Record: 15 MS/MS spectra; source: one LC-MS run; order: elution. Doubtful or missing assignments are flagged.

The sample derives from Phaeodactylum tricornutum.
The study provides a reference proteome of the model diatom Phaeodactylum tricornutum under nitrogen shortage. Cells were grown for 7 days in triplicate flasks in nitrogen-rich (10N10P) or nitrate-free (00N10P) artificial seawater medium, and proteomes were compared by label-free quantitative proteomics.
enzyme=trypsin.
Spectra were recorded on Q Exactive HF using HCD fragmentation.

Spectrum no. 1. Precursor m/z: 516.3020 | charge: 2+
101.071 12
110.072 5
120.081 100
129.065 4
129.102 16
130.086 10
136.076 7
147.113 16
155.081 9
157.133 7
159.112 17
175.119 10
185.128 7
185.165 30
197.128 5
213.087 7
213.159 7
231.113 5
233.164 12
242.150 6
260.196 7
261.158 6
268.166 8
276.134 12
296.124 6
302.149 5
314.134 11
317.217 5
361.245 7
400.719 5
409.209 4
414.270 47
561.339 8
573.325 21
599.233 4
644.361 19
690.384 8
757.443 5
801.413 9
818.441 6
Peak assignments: 147.113: y1; 260.196: y2; 317.217: y3; 414.270: y4; 561.339: y5; 690.384: y6; 818.441: y7; 213.159: b2; 129.102: y1-H2O; 130.086: y1-NH3; 801.413: y7-NH3; 400.719: y7-H2O 2+; 185.165: a2; 155.081: int PG; 242.150: int LQ; 268.166: int PGI; 302.149: int FPG; 101.071: Q immonium; 120.081: F immonium
Proposed sequence: VLQEFPGIK via the M+1 peak - 99%
Mods: none | Calculated monoisotopic mass: 1029.5859 Da | Bonds covered: 7 of 8 | Precursor neutral mass: 1030.589 Da (M+1 peak)

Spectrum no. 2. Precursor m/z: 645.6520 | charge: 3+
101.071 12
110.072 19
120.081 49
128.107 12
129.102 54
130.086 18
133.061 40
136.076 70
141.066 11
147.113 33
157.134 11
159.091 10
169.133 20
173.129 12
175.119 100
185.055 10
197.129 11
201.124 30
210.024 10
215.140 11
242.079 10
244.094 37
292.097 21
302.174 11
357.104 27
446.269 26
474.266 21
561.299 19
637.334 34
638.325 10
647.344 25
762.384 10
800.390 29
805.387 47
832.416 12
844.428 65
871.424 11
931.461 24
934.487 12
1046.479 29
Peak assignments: 175.119: y1; 474.266: y4; 637.334: y5; 800.390: y6; 871.424: y7; 292.097: b3; 136.076: Y immonium
Proposed sequence: SGM(+15.99)VVGLGTGSTAYYAVER via the M+1 peak - 90%
Mods: oxidation on M3 | Calculated monoisotopic mass: 1932.9251 Da | Bonds covered: 6 of 18 | Precursor neutral mass: 1933.934 Da (M+1 peak)

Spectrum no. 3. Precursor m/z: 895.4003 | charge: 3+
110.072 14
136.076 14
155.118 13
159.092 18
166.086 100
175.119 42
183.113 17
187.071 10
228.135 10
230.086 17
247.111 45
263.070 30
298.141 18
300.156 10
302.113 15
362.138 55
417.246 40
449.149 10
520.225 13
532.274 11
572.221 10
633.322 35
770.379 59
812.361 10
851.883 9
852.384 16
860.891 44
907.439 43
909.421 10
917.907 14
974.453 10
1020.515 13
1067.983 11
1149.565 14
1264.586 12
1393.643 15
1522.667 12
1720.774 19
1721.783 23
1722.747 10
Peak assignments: 175.119: y1; 417.246: y3; 532.274: y4; 633.322: y5; 770.379: y6; 907.439: y7; 1020.515: y8; 1149.565: y9; 1264.586: y10; 1393.643: y11; 1522.667: y12; 812.361: y13 2+; 1720.774: y14; 860.891: y14 2+; 917.907: y15 2+; 974.453: y16 2+; 247.111: b2; 362.138: b3; 851.883: y14-H2O 2+; 852.384: y14-NH3 2+; 183.113: b2-CH4SO; 298.141: b3-CH4SO; 187.071: int GE; 228.135: int LN; 263.070: int M(+15.99)D; 300.156: int GEL; 302.113: int DW; 449.149: int M(+15.99)DW; 572.221: int PTEED; 110.072: H immonium; 159.092: W immonium; 1721.783: y14 M+1
Proposed sequence: VM(+15.99)DWGELNPTEEDELHHTDLER via the M+3 peak - 99%
Mods: oxidation on M2 | Calculated monoisotopic mass: 2680.1711 Da | Bonds covered: 17 of 21 | Precursor neutral mass: 2683.179 Da (M+3 peak)

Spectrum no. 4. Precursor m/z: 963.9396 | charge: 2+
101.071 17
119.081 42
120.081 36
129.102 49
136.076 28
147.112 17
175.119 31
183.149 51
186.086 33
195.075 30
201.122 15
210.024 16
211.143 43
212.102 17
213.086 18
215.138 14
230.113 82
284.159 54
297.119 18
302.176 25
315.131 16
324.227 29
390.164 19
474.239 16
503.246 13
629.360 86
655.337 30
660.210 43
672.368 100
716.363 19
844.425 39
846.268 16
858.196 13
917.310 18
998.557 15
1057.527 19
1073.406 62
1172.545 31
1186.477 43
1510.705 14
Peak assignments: 175.119: y1; 474.239: y4; 716.363: y6; 844.425: y7; 1057.527: y9; 1172.545: y10; 230.113: b2; 212.102: b2-H2O; 213.086: b2-NH3; 101.071: Q immonium; 120.081: F immonium
Proposed sequence: TQFDDFDNVQELNANR via the M+1 peak - 90%
Mods: none | Calculated monoisotopic mass: 1924.8551 Da | Bonds covered: 7 of 15 | Precursor neutral mass: 1925.865 Da (M+1 peak)

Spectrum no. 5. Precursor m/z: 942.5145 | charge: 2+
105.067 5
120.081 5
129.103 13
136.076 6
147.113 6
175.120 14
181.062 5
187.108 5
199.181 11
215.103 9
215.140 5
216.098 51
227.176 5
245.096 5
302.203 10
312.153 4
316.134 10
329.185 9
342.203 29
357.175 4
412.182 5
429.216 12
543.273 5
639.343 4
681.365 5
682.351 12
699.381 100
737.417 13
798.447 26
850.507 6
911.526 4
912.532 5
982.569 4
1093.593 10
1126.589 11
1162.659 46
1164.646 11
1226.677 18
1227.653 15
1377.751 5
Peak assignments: 175.120: y1; 699.381: y7; 798.447: y8; 911.526: y9; 982.569: y10; 227.176: b2; 342.203: b3; 1377.751: b13; 681.365: y7-H2O; 682.351: y7-NH3; 1162.659: y12-CH4SO; 639.343: b6-NH3; 199.181: a2; 187.108: int DV-CO; 215.103: int DV; 216.098: int NT; 245.096: int PM(+15.99); 316.134: int PM(+15.99)A; 429.216: int PM(+15.99)AI; 912.532: y9 M+1
Proposed sequence: LIDVNTPM(+15.99)AIVPPTATGR via the M+2 peak - 95%
Mods: oxidation on M8 | Calculated monoisotopic mass: 1881.0030 Da | Bonds covered: 8 of 17 | Precursor neutral mass: 1883.014 Da (M+2 peak)

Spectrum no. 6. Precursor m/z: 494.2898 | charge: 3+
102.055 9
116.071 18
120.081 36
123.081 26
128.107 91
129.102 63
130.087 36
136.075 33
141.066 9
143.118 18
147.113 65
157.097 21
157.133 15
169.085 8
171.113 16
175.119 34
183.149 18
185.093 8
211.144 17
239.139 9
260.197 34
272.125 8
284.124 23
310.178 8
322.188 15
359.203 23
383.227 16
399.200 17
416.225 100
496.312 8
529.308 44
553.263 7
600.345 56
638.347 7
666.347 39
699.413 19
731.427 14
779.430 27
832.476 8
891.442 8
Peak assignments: 175.119: y1; 359.203: y3; 416.225: y4; 529.308: y5; 600.345: y6; 699.413: y7; 211.144: b2; 666.347: b7; 779.430: b8; 399.200: y4-NH3; 183.149: a2; 638.347: a7; 284.124: int PGE; 383.227: int PTAI; 553.263: int PGEPTA; 102.055: E immonium
Proposed sequence: LPGEPTAIVALGPSR via the M+3 peak - 99%
Mods: none | Calculated monoisotopic mass: 1476.8300 Da | Bonds covered: 8 of 14 | Precursor neutral mass: 1479.848 Da (M+3 peak)

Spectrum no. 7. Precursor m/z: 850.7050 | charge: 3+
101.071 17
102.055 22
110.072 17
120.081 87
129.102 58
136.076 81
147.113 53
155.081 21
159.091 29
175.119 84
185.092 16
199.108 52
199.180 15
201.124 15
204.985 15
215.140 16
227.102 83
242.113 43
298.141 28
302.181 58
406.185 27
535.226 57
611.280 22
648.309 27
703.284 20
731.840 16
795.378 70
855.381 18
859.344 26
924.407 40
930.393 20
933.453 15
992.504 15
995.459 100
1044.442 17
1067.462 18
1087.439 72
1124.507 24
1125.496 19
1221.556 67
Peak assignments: 175.119: y1; 406.185: y3; 535.226: y4; 648.309: y5; 795.378: y6; 924.407: y7; 995.459: y8; 1124.507: y9; 1221.556: y10; 611.280: y10 2+; 731.840: y13 2+; 859.344: b6; 1087.439: b8; 155.081: int PG; 185.092: int SP; 199.108: int EP-CO; 227.102: int EP; 242.113: int PGS; 298.141: int PEA; 101.071: Q immonium; 102.055: E immonium; 110.072: H immonium; 120.081: F immonium; 136.076: Y immonium; 159.091: W immonium
Proposed sequence: WEYDHQVEPGSPEAEFLEAC(+57.02)R via the M+1 peak - 99%
Mods: carbamidomethylation on C20 | Calculated monoisotopic mass: 2548.0965 Da | Bonds covered: 11 of 20 | Precursor neutral mass: 2549.093 Da (M+1 peak)

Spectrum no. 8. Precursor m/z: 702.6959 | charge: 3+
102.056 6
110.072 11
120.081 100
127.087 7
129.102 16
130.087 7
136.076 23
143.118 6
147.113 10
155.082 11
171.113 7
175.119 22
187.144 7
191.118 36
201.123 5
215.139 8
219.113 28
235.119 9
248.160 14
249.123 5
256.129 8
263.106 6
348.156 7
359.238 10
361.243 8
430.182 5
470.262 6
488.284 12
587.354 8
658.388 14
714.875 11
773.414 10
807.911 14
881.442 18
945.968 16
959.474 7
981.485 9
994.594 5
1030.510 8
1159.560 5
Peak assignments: 147.113: y1; 248.160: y2; 361.243: y3; 155.082: b2; 256.129: b3; 470.262: b5; 129.102: y1-H2O; 130.087: y1-NH3; 127.087: a2; 102.056: E immonium; 110.072: H immonium; 120.081: F immonium; 136.076: Y immonium
Proposed sequence: PGTITPHTSFESEVYVLTK - 85% / none of these - 15%
Mods: none | Calculated monoisotopic mass: 2105.0681 Da | Bonds covered: 6 of 18 | Precursor neutral mass: 2105.066 Da

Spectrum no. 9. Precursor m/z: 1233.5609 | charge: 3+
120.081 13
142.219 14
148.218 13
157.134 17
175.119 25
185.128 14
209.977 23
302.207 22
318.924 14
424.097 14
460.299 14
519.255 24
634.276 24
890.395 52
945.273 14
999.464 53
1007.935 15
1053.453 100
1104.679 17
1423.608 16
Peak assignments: 175.119: y1; 519.255: y4; 634.276: y5; 890.395: y8; 1053.453: y9; 185.128: b2; 1007.935: b19 2+; 999.464: y17-NH3 2+; 157.134: a2; 120.081: F immonium
Proposed sequence: ALAEEEANEKPQGDEAM(+15.99)NALFQQIYANADENTR via the M+2 peak - 50% / none of these - 50%
Precursor neutral mass: 3697.661 Da (M+2 peak)

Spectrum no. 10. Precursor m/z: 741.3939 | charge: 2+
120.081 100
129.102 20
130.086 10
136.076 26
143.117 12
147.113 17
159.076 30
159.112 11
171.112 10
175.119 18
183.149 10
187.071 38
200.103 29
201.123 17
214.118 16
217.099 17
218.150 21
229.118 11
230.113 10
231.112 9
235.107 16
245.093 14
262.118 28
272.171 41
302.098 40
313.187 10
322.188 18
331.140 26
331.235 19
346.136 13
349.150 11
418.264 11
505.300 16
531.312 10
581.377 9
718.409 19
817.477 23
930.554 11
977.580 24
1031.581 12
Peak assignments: 147.113: y1; 218.150: y2; 331.235: y3; 418.264: y4; 505.300: y5; 718.409: y7; 817.477: y8; 930.554: y9; 187.071: b2; 302.098: b3; 129.102: y1-H2O; 130.086: y1-NH3; 201.123: y2-NH3; 159.076: a2; 214.118: int VN; 313.187: int VNV; 120.081: F immonium
Proposed sequence: DADFTLVNVSSIAK via the M+2 peak - 99%
Mods: none | Calculated monoisotopic mass: 1478.7617 Da | Bonds covered: 10 of 13 | Precursor neutral mass: 1480.773 Da (M+2 peak)

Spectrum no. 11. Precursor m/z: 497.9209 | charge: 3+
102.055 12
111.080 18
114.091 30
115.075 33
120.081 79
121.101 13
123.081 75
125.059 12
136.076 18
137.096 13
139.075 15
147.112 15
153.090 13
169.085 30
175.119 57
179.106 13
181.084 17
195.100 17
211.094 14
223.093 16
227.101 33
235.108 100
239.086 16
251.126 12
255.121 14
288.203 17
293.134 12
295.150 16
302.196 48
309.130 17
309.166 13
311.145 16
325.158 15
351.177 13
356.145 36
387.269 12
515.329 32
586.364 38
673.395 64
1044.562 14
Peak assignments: 175.119: y1; 288.203: y2; 387.269: y3; 515.329: y4; 586.364: y5; 673.395: y6; 1044.562: y9; 235.108: a2; 356.145: int PEE; 102.055: E immonium; 120.081: F immonium
Proposed sequence: DFSPEEISAQVLR via the M+1 peak - 99%
Mods: none | Calculated monoisotopic mass: 1489.7413 Da | Bonds covered: 7 of 12 | Precursor neutral mass: 1490.741 Da (M+1 peak)

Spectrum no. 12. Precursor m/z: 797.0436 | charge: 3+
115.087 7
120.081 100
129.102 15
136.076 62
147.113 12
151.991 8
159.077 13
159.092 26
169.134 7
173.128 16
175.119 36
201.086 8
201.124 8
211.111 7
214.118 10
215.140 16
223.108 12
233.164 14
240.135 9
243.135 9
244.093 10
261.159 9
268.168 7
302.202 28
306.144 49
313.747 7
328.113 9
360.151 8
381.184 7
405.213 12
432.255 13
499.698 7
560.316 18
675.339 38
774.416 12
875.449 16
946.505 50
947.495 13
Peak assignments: 175.119: y1; 432.255: y4; 560.316: y5; 675.339: y6; 774.416: y7; 875.449: y8; 946.505: y9; 328.113: b3-H2O; 159.077: int GT; 173.128: int TV-CO; 201.124: int TV; 244.093: int NE; 120.081: F immonium; 136.076: Y immonium; 159.092: W immonium
Proposed sequence: EESYWFNEVGTVATVDQSGIR via the M+2 peak - 85% / none of these - 15%
Mods: none | Calculated monoisotopic mass: 2386.1077 Da | Bonds covered: 7 of 20 | Precursor neutral mass: 2388.109 Da (M+2 peak)

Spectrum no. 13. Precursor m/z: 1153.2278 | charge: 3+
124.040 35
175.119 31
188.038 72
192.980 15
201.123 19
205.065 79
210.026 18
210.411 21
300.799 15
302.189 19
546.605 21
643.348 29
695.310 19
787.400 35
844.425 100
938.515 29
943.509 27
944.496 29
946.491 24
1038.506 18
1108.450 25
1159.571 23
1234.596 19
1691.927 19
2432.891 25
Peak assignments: 175.119: y1; 643.348: y6; 787.400: y8; 844.425: y9; 943.509: y10; 205.065: b2
Proposed sequence: GM(+15.99)VTGDSIVIPEHQWDSLDSLNTVGGSPIGNSR via the M+3 peak - 35% / GM(+15.99)VTGDSIVIPEHQWDSLDSLN(+0.98)TVGGSPIGNSR via the M+2 peak - 25% / none of these - 40%
Deamidation and a 13C precursor both add about 1 Da.
Precursor neutral mass: 3456.662 Da (M+3 peak)

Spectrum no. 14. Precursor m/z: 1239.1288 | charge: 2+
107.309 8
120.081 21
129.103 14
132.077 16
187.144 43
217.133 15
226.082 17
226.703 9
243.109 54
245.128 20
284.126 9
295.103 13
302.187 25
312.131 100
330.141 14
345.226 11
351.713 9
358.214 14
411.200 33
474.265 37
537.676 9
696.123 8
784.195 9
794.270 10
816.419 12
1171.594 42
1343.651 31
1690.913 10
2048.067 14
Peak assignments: 345.226: y3; 474.265: y4; 816.419: y8; 1171.594: y12; 1343.651: y14; 2048.067: y20; 243.109: b2; 330.141: b3; 226.082: b2-NH3; 312.131: b3-H2O; 411.200: b4-H2O; 217.133: int PF-CO; 245.128: int PF; 358.214: int PFI; 120.081: F immonium
Proposed sequence: NQSVPFIFTVGDGNAIAGVDEGLR via the M+1 peak - 90%
Mods: none | Calculated monoisotopic mass: 2475.2394 Da | Bonds covered: 8 of 23 | Precursor neutral mass: 2476.243 Da (M+1 peak)

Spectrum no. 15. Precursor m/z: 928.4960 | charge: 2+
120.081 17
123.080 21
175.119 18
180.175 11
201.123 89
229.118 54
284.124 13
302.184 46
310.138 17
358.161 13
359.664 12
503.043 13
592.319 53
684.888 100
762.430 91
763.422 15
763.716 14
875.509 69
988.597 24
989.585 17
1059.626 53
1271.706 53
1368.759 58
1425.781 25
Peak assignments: 175.119: y1; 592.319: y5; 762.430: y7; 875.509: y8; 988.597: y9; 1059.626: y10; 1271.706: y12; 1368.759: y13; 684.888: y13 2+; 1425.781: y14; 229.118: b2; 358.161: b3; 201.123: a2; 284.124: int PDA; 310.138: int PPD; 120.081: F immonium
Proposed sequence: DLEAGPPDAILGIAQAFR via the M+2 peak - 99%
Mods: none | Calculated monoisotopic mass: 1852.9683 Da | Bonds covered: 11 of 17 | Precursor neutral mass: 1854.977 Da (M+2 peak)